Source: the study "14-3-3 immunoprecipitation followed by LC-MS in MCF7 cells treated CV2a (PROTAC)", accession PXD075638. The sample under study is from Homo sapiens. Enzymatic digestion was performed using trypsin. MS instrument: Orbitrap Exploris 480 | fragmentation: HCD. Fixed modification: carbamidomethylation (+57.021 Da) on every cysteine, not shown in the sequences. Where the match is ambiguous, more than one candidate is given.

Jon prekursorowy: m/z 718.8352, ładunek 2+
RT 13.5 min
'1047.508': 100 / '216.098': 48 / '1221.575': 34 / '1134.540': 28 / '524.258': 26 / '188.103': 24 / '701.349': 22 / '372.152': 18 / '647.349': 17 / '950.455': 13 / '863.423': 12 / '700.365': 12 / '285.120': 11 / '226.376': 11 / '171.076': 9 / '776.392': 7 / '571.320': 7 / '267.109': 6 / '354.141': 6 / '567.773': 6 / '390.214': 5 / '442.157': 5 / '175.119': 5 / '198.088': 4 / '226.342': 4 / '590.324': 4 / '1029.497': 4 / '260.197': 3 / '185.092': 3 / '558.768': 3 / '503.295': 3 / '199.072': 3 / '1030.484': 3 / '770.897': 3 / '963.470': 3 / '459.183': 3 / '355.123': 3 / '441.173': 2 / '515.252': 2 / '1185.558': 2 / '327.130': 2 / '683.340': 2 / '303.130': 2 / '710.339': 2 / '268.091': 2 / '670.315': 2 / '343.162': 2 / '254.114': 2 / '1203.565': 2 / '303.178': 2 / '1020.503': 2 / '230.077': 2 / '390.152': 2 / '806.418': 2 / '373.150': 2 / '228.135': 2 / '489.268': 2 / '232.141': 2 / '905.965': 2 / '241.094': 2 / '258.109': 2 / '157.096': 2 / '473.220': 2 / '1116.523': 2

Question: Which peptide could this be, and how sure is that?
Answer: NTSSPSSEGSLSQR
ID confidence: firm

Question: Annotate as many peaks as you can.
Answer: 175.119 (y1) | 303.178 (y2) | 390.214 (y3) | 503.295 (y4) | 590.324 (y5) | 647.349 (y6) | 776.392 (y7) | 863.423 (y8) | 950.455 (y9) | 1047.508 (y10) | 524.258 (y10²⁺) | 1134.540 (y11) | 567.773 (y11²⁺) | 1221.575 (y12) | 216.098 (b2) | 303.130 (b3) | 1029.497 (y10-H2O) | 1030.484 (y10-NH3) | 515.252 (y10-H2O²⁺) | 1116.523 (y11-H2O) | 558.768 (y11-H2O²⁺) | 1203.565 (y12-H2O) | 198.088 (b2-H2O) | 199.072 (b2-NH3) | 285.120 (b3-H2O) | 372.152 (b4-H2O) | 188.103 (a2) | 157.096 (internal-SP-CO) | 185.092 (internal-SP)

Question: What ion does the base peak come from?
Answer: You are looking at y10 at m/z 1047.508, which corresponds to the last 10 residues (PSSEGSLSQR), charge 1+.

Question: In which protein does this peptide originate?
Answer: RAF proto-oncogene serine/threonine-protein kinase (RAF1, P04049), residues 241 to 254.

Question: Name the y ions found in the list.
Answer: y1, y2, y3, y4, y5, y6, y7, y8, y9, y10, y11 and y12.